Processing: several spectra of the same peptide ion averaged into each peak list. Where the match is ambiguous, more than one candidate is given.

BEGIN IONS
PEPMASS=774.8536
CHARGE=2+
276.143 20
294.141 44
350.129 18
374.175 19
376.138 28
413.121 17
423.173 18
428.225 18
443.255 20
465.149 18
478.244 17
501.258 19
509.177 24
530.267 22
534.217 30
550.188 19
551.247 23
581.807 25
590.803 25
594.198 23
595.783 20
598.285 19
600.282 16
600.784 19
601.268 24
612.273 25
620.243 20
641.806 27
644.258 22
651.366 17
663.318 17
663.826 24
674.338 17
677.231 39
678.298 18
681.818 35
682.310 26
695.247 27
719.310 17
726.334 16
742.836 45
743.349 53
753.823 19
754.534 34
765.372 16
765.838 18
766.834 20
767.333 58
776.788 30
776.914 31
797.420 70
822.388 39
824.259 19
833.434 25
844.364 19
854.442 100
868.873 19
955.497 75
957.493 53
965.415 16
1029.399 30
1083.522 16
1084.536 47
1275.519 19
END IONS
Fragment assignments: y2 +M[Oxidation]K = 294.141; y4 +VH = 530.267; y7 +PGI = 797.420; y8 +G = 854.442; y9 +T = 955.497; y9++ = 478.244; y10 +E = 1084.536; y11++ +D = 600.282; y12++ +Y = 681.818; b3 +GEY = 350.129; b4 +D = 465.149; b5 +E = 594.198; b6 +T = 695.247; b6-H2O = 677.231; precursor-CH4SO++ = 742.836; precursor-H2O++ = 765.838; internal YDET = 509.177; y11++ 13C = 600.784; y12++ 13C = 682.310; precursor-CH4SO++ 13C = 743.349
Peptide call: GEYDETGPGIVHM[Oxidation]K [99%]
Elemental formula: C66H101N17O24S
Backbone bonds with an ion: 8 of 13
Protein match: Actin-1 (ACT1, P02582)
Residues: 360-373

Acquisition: The sample analysed here came from Zea mays. How were the ions fragmented? By CID.